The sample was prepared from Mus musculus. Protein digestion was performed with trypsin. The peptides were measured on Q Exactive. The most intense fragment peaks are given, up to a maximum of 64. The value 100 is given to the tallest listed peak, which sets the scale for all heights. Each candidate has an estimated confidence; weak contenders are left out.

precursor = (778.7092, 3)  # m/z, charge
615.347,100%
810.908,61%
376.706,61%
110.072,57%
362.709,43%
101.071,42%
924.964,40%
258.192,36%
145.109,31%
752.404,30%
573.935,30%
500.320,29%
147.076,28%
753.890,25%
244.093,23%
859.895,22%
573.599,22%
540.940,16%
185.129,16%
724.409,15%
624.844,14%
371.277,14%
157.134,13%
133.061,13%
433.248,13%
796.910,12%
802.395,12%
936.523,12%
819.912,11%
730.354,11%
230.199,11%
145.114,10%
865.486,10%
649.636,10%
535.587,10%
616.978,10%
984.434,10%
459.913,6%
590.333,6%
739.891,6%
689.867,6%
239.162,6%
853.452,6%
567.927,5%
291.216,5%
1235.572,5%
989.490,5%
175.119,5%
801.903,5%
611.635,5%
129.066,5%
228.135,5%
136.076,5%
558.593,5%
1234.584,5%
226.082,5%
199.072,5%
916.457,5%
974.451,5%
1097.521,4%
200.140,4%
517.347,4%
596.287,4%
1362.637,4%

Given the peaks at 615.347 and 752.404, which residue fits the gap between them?
The peaks are 137.057 apart, matching histidine (H) with residue mass 137.059.

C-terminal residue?
Glycine [G].

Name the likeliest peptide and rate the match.
(+144.10)-IIEDHLASRS(+79.97)EENIDQLAG (high, 90%) or (+144.10)-IIEDHLAS(+79.97)RSEENIDQLAG (very low, 10%)
The doubt is over which residue is modified.

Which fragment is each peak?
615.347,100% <b4>
810.908,61% <b13-H3PO4^2>
376.706,61% <b5^2>
110.072,57% <imm. H>
362.709,43% <none>
101.071,42% <imm. Q>
924.964,40% <b15-H3PO4^2>
258.192,36% <b1>
145.109,31% <whole tag>
752.404,30% <b5>
573.935,30% <none>
500.320,29% <b3>
147.076,28% <y2>
753.890,25% <b12-H3PO4^2>
244.093,23% <int(EN)>
859.895,22% <b13^2>
573.599,22% <none>
540.940,16% <none>
185.129,16% <int(LA)>
724.409,15% <a5>
624.844,14% <b10-H3PO4^2>
371.277,14% <b2>
157.134,13% <int(LA-CO)>
133.061,13% <none>
433.248,13% <b6^2>
796.910,12% <none>
802.395,12% <none>
936.523,12% <b7>
819.912,11% <none>
730.354,11% <none>
230.199,11% <a1>
145.114,10% <none>
865.486,10% <b6>
649.636,10% <none>
535.587,10% <none>
616.978,10% <none>
984.434,10% <none>
459.913,6% <none>
590.333,6% <b9^2>
739.891,6% <none>
689.867,6% <none>
239.162,6% <none>
853.452,6% <none>
567.927,5% <none>
291.216,5% <none>
1235.572,5% <none>
989.490,5% <none>
175.119,5% <none>
801.903,5% <none>
611.635,5% <none>
129.066,5% <y2-H2O>
228.135,5% <int(NI)>
136.076,5% <none>
558.593,5% <none>
1234.584,5% <none>
226.082,5% <int(EN-H2O)>
199.072,5% <none>
916.457,5% <none>
974.451,5% <none>
1097.521,4% <none>
200.140,4% <int(NI-CO)>
517.347,4% <none>
596.287,4% <none>
1362.637,4% <none>

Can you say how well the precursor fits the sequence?
Computed m/z 778.7080, giving +1.5 ppm error.

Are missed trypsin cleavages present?
1 in total, after R9.

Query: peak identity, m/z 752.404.
m/z 752.404 = b5; the first 5 residues (IIEDH), charge 1+.

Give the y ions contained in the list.
y2.